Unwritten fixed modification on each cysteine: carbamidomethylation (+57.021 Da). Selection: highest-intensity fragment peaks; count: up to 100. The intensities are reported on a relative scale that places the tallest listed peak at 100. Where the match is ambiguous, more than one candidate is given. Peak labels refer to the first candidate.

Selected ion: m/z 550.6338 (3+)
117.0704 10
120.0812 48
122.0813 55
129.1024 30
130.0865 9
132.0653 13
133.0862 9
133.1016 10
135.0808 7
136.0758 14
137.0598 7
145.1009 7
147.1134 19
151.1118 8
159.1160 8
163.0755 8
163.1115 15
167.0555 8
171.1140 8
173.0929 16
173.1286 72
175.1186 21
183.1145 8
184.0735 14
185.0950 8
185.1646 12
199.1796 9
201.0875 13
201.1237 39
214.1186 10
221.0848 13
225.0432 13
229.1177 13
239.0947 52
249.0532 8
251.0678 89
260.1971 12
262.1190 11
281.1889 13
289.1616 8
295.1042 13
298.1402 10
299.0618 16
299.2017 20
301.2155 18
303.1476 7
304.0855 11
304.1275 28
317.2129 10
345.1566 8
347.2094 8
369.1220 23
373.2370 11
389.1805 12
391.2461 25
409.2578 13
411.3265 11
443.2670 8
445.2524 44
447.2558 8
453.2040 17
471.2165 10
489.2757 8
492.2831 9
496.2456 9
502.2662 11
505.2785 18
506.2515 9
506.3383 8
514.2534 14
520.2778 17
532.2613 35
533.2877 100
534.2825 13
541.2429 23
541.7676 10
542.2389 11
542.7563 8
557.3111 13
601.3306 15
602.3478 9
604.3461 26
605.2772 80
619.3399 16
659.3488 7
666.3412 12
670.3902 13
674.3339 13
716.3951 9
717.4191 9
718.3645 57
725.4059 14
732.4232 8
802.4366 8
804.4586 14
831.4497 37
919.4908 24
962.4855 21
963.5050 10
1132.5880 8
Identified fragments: y1 175.12, y2 289.16, y4 445.25, y5 605.28, y5²⁺ 303.15, y6 718.36, y7 831.45, y8 962.49, y10 1132.59, b2 201.12, b2-H2O 183.11, b6-H2O 557.31, b7-H2O 670.39, a2 173.13, internal GFG 262.12, F immonium 120.08
Leading candidate: SILGFGLMILCGVNR
Confidence: near certain
Not ruled out: none found
Modified residues: only the fixed ones; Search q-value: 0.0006; Observed mass: 1648.880 Da; Stretches of unproven order: S1-I2, L3-F5, G6-L7, G12-V13

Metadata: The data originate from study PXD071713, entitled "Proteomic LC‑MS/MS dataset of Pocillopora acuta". Species of origin: Pocillopora acuta. The study asks which coral proteins change at the onset of metamorphosis, from swimming planula to the metamorphosis-committed settler (stage 4). Pools of larvae from distinct brooding Pocillopora acuta parent colonies were sampled at both stages to consider maternal carry-over effects. Recorded for this sample: material: whole larvae (pool of 10); time: stage 4 settler. Protease used: trypsin. Tandem mass spectra were obtained on Q Exactive HF by means of HCD fragmentation.